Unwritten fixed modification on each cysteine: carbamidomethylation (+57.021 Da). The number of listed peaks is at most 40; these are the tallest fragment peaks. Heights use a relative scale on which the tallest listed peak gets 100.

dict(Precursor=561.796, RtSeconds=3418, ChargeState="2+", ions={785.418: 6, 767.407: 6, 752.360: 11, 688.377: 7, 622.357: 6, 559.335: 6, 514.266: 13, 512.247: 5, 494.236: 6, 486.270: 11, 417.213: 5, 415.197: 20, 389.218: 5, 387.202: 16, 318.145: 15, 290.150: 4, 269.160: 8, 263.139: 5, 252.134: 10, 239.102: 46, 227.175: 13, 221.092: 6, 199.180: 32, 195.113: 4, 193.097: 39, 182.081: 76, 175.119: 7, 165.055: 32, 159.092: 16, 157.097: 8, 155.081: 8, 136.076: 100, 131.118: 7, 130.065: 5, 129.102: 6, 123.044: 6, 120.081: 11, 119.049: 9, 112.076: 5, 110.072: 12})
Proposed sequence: LIGSPPGYVGY, very strong
Chemical formula: C54H79N11O15
Calculated mass: 1121.5757 Da
Share of listed intensity explained: 64%
Bonds covered: 6 of 10
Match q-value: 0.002
Cleavage: one end was not made by the enzyme
Annotation: 182.081 (y1), 239.102 (y2), 752.360 (y7), 227.175 (b2), 622.357 (b7), 785.418 (b8), 221.092 (y2-H2O), 767.407 (b8-H2O), 199.180 (a2), 129.102 (internal VG-CO), 155.081 (internal PG), 157.097 (internal VG), 195.113 (internal PP), 252.134 (internal PPG), 263.139 (internal YV), 318.145 (internal PGY), 415.197 (internal PPGY), 417.213 (internal PGYV), 514.266 (internal PPGYV), 136.076 (imm Y)

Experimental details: The origin of the sample is Synechococcus elongatus PCC 7942 = FACHB-805. Sample details: strain: PCC 7942; material: isolated thylakoid membranes; genotype: wild type; medium: BG11; treatment: growth light (40 µmol photons m-2 s-1); time: 14 days. Peptides were generated by digestion with trypsin. Which instrument? Q Exactive.